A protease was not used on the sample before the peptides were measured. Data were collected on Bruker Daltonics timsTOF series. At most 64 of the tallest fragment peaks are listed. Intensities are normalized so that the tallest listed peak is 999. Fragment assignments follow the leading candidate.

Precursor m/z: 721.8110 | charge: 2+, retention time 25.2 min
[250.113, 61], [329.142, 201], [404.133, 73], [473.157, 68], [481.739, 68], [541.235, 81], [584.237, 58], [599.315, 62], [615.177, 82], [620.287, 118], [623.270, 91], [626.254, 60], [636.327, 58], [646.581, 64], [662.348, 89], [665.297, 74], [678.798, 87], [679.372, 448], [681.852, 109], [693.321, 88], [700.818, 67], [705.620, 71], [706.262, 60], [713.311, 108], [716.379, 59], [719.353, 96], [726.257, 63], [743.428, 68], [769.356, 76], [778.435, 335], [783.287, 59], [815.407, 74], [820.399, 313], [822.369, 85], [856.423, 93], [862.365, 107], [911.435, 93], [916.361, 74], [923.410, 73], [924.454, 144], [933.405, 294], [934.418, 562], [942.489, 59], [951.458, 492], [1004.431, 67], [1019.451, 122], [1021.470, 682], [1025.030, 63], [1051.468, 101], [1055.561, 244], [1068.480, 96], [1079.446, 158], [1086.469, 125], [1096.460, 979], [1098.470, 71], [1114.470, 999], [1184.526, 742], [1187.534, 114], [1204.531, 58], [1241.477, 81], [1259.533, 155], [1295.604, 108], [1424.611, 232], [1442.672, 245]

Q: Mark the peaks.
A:
mz,ion
329.142,y2
719.353,y5
820.399,y6
934.418,y7
1021.470,y8
1184.526,y9
1114.470,b9
1004.431,y8-NH3
584.237,y9-NH3++
1295.604,y10-H2O
404.133,b3-H2O
706.262,b6-H2O
862.365,b7-H2O
933.405,b8-H2O
1096.460,b9-H2O
1259.533,b10-H2O
1086.469,a9
713.311,precursor-NH3++

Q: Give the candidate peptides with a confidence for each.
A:
1. EEYSNTRAYYF (confidence 0.99)

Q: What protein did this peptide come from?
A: Cyclic GMP-AMP synthase (CGAS, Q8N884), residues 240 to 250.

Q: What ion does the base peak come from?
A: The peak at m/z 1114.470 belongs to b9, i.e. the first 9 residues (EEYSNTRAY), charge 1+.

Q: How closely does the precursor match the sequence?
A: We calculate m/z 721.8148, so the error is -5.2 ppm.

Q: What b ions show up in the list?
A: b9.